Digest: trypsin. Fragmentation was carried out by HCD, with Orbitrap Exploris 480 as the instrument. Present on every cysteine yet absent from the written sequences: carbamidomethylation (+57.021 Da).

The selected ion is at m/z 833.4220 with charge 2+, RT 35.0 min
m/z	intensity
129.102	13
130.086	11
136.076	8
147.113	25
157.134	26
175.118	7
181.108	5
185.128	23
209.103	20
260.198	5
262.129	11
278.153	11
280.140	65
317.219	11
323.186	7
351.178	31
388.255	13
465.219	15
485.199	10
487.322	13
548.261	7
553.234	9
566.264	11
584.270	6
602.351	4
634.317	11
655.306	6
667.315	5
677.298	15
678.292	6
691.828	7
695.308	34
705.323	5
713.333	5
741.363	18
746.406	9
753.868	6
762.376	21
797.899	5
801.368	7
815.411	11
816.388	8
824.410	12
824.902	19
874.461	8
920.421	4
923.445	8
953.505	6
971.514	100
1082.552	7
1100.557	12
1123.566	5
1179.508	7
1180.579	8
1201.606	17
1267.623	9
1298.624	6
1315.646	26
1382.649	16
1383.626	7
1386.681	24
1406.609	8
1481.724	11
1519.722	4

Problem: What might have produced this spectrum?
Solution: AAHANTEPGAGSDVAGIK [0.90]

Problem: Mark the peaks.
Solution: 129.10 (y(1)-18), 130.09 (y(1)-17), 147.11 (y(1)), 181.11 (int(AH-28)), 209.10 (int(AH)), 260.20 (y(2)), 262.13 (b(3)-18), 280.14 (b(3)), 317.22 (y(3)), 351.18 (b(4)), 388.26 (y(4)), 465.22 (b(5)), 485.20 (int(PGAGSD)), 487.32 (y(5)), 548.26 (b(6)-18), 566.26 (b(6)), 602.35 (y(6)), 667.32 (a(7)), 677.30 (b(7)-18), 678.29 (b(7)-17), 695.31 (b(7)), 746.41 (y(8)), 753.87 (y(16)-17^2+), 762.38 (y(16)^2+), 797.90 (y(17)^2+), 824.41 (precursor-18^2+), 824.90 (precursor-17^2+), 874.46 (y(10)), 920.42 (b(10)), 953.51 (y(11)-18), 971.51 (y(11)), 1082.55 (y(12)-18), 1100.56 (y(12)), 1179.51 (b(13)), 1201.61 (y(13)), 1298.62 (y(14)-17), 1315.65 (y(14)), 1386.68 (y(15)), 1519.72 (b(17))

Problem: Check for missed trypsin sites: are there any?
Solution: There are none.

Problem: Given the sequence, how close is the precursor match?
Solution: The error is +10.6 ppm relative to the theoretical m/z of 833.4132.

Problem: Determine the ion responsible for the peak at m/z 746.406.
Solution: m/z 746.406 corresponds to y(8), i.e. the last 8 residues (GSDVAGIK), charge 1+.

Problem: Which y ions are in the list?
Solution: y1, y2, y3, y4, y5, y6, y8, y10, y11, y12, y13, y14, y15, y16 and y17.